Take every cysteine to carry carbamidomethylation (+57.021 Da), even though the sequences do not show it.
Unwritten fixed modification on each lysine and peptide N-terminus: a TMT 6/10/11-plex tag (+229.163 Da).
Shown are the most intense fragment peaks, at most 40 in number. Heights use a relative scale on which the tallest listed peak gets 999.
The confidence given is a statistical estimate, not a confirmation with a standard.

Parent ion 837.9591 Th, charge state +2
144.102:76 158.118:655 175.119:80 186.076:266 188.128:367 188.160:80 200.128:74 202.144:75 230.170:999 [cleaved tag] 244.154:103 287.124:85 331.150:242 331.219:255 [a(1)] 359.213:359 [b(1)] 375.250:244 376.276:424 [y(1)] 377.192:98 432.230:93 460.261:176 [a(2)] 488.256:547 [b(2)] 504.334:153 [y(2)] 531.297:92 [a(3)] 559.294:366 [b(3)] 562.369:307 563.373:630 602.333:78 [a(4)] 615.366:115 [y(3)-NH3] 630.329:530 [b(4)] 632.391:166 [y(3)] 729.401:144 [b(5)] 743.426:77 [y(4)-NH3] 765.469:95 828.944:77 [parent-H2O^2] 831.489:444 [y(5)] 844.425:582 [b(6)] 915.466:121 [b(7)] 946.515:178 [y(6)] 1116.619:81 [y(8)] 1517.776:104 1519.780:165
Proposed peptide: EEAAVDAQQQK (secure, 99%)
Mods: only the fixed ones | Molecular formula: C65[13C]8H121N17[15N]2O25 | Error: +2.8 ppm | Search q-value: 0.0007 | Protein: Plectin (Plec, Q9QXS1) | Organism: Mus musculus | Residues the ladder does not order: none

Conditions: The sample was taken from Mus musculus. Conditions of this sample: strain: C57BL/6 background; material: tibialis anterior muscle; health: mixed: healthy and Duchenne muscular dystrophy models; time: 16 weeks of age; multiplexed genotypes: wild type, mdx, mdx52 (3 mice each); fraction: IEF fraction 20. Enzyme: trypsin. Run on Q Exactive, fragmented with HCD.